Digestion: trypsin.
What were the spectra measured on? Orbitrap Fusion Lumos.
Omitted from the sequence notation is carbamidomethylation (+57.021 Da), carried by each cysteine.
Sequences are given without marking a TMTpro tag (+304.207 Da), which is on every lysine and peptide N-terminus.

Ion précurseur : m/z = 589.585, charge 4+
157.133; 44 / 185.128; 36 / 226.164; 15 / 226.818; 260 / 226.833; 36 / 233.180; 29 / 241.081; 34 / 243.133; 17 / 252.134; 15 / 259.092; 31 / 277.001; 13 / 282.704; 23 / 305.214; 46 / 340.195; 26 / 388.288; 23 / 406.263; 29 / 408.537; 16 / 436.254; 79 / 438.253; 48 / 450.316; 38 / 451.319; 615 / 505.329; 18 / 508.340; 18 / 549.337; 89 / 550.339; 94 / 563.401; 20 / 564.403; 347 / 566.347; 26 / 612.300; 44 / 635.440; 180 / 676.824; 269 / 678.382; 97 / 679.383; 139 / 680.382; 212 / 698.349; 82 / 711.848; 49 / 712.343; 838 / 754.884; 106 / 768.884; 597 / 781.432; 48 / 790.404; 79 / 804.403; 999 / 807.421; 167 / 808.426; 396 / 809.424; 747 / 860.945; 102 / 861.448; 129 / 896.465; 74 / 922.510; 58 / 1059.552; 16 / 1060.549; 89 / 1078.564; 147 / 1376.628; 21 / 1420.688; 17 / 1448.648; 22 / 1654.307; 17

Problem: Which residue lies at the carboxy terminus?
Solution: Lysine [K].

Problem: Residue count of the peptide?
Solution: 17 residues.

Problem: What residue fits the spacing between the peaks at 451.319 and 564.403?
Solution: Between the peaks lies a gap of 113.084, matching leucine or isoleucine (L/I), for which the residue mass is 113.084.

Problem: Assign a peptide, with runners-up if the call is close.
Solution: TMGDATRGEEAIALALK - 0.99

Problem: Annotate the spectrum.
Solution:
ion	m/z
AI-CO internal	157.133
AI internal	185.128
y1²⁺	226.164
EE-H2O internal	241.081
EE internal	259.092
y2²⁺	282.704
whole tag	305.214
b1	406.263
y1	451.319
y2	564.403
b9²⁺	612.300
y3	635.440
b10²⁺	676.824
b11²⁺	712.343
b12²⁺	768.884
b13²⁺	804.403
b14²⁺	860.945
b14²⁺+i	861.448
b15²⁺	896.465

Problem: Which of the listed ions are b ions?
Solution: b1, b9, b10, b11, b12, b13, b14 and b15.

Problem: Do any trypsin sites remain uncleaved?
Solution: 1, on the C-terminal side of R7.

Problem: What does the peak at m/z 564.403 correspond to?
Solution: The peak at m/z 564.403 is assigned to y2, which represents the last 2 residues (LK), charge 1+.